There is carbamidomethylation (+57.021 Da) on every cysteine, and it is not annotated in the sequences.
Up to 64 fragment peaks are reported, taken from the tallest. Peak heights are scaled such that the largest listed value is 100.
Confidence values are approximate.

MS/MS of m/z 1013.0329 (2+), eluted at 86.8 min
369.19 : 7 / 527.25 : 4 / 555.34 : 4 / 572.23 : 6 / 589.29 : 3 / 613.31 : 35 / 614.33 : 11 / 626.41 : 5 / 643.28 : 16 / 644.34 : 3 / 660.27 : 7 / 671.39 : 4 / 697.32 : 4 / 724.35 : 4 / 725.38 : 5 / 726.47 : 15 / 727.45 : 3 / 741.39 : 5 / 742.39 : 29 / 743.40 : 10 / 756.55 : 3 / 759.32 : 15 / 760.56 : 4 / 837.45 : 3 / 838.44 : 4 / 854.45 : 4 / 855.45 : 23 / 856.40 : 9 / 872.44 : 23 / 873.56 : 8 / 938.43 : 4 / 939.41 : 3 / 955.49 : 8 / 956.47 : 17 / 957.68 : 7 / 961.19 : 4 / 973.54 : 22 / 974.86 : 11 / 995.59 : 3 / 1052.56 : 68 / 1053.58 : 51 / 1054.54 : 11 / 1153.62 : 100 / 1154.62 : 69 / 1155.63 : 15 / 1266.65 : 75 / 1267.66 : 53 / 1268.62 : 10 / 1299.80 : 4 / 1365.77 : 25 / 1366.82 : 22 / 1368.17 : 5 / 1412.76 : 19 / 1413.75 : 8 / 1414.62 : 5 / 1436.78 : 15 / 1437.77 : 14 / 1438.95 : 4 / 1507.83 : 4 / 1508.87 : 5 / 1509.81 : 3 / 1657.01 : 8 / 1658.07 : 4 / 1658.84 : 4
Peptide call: ANFGQAAVITPNDIPFPPR
Estimated confidence: 99%
PTMs: none; Precursor error: +1.6 ppm; Cleavages seen: 10 of 18
Ion assignments: {"369.19": "y3", "572.23": "b6-NH3", "589.29": "b6", "613.31": "y5", "614.33": "y5 M+1", "643.28": "b7-NH3", "644.34": "b7-NH3 M+1", "660.27": "b7", "726.47": "y6", "727.45": "y6 M+1", "741.39": "b8-H2O", "742.39": "b8-NH3", "743.40": "b8-NH3 M+1", "759.32": "b8", "854.45": "b9-H2O", "855.45": "b9-NH3", "856.40": "b9-NH3 M+1", "872.44": "b9", "873.56": "b9 M+1", "938.43": "y8-NH3", "939.41": "y8-NH3 M+1", "956.47": "b10-NH3", "973.54": "b10", "1052.56": "y9", "1053.58": "y9 M+1", "1153.62": "y10", "1154.62": "y10 M+1", "1266.65": "y11", "1267.66": "y11 M+1", "1299.80": "b13", "1365.77": "y12", "1366.82": "y12 M+1", "1412.76": "b14", "1413.75": "b14 M+1", "1436.78": "y13", "1437.77": "y13 M+1", "1507.83": "y14", "1509.81": "b15", "1657.01": "b16", "1658.07": "b16 M+1"}

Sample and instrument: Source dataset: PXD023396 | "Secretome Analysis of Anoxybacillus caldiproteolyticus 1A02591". The sample is from Thermaerobacillus caldiproteolyticus. Sample conditions: strain: 1A02591; material: culture supernatant (secretome); medium: casein medium (0.3% casein, 0.2% yeast extract, artificial seawater, pH 7.5); time: 12 h growth at 55°C; extract: TCA/acetone precipitated proteins, trypsin digest; genome: JAEILW000000000. Digested with trypsin. MS/MS on LTQ Orbitrap Elite, fragmentation by CID. The fragment scans are low resolution (about ±0.5 m/z).